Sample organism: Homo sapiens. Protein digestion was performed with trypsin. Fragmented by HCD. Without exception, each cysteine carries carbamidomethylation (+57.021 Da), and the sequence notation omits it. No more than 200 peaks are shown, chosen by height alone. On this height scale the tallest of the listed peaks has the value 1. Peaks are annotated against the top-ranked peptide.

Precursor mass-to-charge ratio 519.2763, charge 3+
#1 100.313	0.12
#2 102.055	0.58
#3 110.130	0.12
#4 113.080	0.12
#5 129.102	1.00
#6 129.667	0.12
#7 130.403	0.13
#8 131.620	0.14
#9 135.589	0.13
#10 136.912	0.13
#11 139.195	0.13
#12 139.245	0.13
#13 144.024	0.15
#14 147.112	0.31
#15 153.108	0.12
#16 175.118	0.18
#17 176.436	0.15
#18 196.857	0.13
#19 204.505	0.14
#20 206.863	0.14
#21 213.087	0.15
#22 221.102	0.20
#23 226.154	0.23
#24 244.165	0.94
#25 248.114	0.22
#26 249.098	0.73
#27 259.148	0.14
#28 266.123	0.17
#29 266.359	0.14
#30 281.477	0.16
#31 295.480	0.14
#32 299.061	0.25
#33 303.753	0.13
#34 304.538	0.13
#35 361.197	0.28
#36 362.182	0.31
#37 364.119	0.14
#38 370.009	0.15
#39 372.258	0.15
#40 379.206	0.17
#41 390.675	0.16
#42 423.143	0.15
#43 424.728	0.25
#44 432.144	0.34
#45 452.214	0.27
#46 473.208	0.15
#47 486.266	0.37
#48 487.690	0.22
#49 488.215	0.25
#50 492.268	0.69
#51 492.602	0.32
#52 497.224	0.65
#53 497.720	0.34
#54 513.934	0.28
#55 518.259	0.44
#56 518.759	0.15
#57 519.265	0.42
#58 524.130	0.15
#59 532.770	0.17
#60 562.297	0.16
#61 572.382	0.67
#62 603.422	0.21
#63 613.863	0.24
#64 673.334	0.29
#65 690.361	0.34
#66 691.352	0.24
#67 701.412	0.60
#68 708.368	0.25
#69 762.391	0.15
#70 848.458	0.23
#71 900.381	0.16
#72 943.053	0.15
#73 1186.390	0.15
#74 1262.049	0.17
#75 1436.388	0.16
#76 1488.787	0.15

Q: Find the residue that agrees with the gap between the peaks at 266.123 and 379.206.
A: The separation is 113.083, consistent with leucine or isoleucine (L/I) at residue mass 113.084.

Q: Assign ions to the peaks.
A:
147.112 y(1) +K
244.165 y(2) +P
372.258 y(3) +K
572.382 y(5) +SL
701.412 y(6) +E
848.458 y(7) +M[Oxidation]
424.728 y(7)++
532.770 y(9)++ +SE
266.123 b(2) +QH
379.206 b(3) +L
708.368 b(6) +LSE
129.102 y(1)-H2O
226.154 y(2)-H2O
248.114 b(2)-H2O
249.098 b(2)-NH3
361.197 b(3)-H2O
362.182 b(3)-NH3
562.297 b(5)-NH3
690.361 b(6)-H2O
691.352 b(6)-NH3
102.055 Imm-E

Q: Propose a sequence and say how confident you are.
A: QHLLSEM[Oxidation]ESLKPK
Estimated probability: 0.99

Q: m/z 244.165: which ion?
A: That's y(2) at m/z 244.165, in other words the last 2 residues (PK), charge 1+.

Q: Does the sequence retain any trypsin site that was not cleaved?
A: Zero.

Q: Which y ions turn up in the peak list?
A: y1, y2, y3, y5, y6, y7 and y9.

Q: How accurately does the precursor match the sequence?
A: Computed m/z 519.2765, giving -0.3 ppm error.